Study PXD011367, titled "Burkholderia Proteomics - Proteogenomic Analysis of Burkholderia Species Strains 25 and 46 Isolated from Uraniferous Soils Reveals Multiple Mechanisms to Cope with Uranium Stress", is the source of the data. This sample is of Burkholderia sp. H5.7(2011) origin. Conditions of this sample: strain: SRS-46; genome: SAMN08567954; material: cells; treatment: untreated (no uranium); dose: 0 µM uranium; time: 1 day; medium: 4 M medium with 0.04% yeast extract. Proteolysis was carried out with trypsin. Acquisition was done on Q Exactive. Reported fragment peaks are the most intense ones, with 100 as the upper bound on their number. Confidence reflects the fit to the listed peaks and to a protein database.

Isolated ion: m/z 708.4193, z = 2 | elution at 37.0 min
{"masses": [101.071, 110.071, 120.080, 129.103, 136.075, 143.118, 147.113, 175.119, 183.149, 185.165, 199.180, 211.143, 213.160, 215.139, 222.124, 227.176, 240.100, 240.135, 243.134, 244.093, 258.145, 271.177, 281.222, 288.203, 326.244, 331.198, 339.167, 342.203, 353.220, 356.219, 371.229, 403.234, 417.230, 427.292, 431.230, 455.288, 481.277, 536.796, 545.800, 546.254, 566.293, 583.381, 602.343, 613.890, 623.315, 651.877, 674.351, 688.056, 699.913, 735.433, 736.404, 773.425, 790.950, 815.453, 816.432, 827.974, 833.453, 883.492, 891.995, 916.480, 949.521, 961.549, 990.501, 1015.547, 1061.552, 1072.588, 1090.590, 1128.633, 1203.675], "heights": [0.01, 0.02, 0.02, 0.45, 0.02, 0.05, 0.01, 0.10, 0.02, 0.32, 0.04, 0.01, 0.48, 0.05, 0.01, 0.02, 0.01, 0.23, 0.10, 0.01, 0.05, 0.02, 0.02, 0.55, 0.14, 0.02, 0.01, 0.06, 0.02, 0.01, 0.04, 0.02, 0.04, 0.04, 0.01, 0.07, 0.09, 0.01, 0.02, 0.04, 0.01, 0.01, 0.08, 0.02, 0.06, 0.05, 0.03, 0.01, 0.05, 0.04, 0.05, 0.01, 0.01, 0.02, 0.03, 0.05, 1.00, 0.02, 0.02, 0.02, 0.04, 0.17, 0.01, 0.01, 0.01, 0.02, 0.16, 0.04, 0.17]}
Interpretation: IVLEKPLGYDLR
Estimated probability: 99%
Not ruled out: none found
Modifications: none; Intensity explained: 80%; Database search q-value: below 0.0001; Neutral mass: 1414.824 Da; Stretches of unproven order: none
Labelled peaks: {"imm. Y": 136.075, "y(1)": 175.119, "int PL-CO": 183.149, "a(2)": 185.165, "int PL": 211.143, "b(2)": 213.160, "int LE-CO": 215.139, "int EK-H2O": 240.135, "int LE": 243.134, "int EK": 258.145, "y(2)-NH3": 271.177, "y(2)": 288.203, "b(3)": 326.244, "int VLE": 342.203, "int LEK-H2O": 353.220, "int LEK": 371.229, "y(3)": 403.234, "y(7)(2+)": 417.230, "a(4)": 427.292, "int PLGY": 431.230, "b(4)": 455.288, "y(8)(2+)": 481.277, "y(9)-H2O(2+)": 536.796, "y(9)(2+)": 545.800, "int PLGYD": 546.254, "y(4)": 566.293, "b(5)": 583.381, "y(10)(2+)": 602.343, "y(5)": 623.315, "y(11)(2+)": 651.877, "y(6)": 736.404, "y(7)-NH3": 816.432, "y(7)": 833.453, "y(8)": 961.549, "y(9)-H2O": 1072.588, "y(9)": 1090.590, "b(10)": 1128.633, "y(10)": 1203.675}